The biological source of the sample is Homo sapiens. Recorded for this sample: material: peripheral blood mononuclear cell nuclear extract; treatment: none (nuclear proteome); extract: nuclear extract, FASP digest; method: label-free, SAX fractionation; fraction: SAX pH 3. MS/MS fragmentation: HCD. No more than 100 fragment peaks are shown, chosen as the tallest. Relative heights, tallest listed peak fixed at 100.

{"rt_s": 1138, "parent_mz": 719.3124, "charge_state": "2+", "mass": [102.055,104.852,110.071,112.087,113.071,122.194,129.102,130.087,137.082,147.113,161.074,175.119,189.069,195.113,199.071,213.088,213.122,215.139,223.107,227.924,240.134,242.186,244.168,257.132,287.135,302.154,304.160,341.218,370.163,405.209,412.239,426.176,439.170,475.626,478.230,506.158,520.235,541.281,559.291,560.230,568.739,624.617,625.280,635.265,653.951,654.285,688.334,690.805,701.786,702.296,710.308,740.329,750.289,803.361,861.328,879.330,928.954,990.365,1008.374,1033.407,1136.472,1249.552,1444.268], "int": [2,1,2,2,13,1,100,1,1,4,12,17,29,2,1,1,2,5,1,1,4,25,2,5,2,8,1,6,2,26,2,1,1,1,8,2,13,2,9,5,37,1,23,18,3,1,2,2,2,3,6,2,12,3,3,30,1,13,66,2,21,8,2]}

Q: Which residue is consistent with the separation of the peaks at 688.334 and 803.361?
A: Here the gap is 115.027, a match for aspartate (D) with its residue mass of 115.027.

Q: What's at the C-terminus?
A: Arginine [R].

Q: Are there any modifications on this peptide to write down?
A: No modification to report.

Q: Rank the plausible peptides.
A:
- GMLKEEDDDTER (prob. 0.99)

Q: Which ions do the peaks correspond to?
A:
| m/z | ion |
|---|---|
| 102.055 | imm. E |
| 112.087 | imm. R-NH3 |
| 161.074 | a2 |
| 175.119 | y1 |
| 189.069 | b2 |
| 242.186 | int(LK) |
| 287.135 | y2-NH3 |
| 302.154 | b3 |
| 304.160 | y2 |
| 405.209 | y3 |
| 412.239 | b4-H2O |
| 520.235 | y4 |
| 541.281 | b5-H2O |
| 559.291 | b5 |
| 560.230 | y9-NH3^2 |
| 568.739 | y9^2 |
| 625.280 | y10^2 |
| 635.265 | y5 |
| 688.334 | b6 |
| 690.805 | y11^2 |
| 710.308 | precursor-H2O^2 |
| 750.289 | y6 |
| 803.361 | b7 |
| 861.328 | y7-H2O |
| 879.330 | y7 |
| 990.365 | y8-H2O |
| 1008.374 | y8 |
| 1033.407 | b9 |
| 1136.472 | y9 |
| 1249.552 | y10 |

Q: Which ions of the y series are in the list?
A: y1, y2, y3, y4, y5, y6, y7, y8, y9, y10 and y11.

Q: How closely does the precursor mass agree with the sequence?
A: Compared with the calculated m/z (719.3117), the error amounts to +0.9 ppm.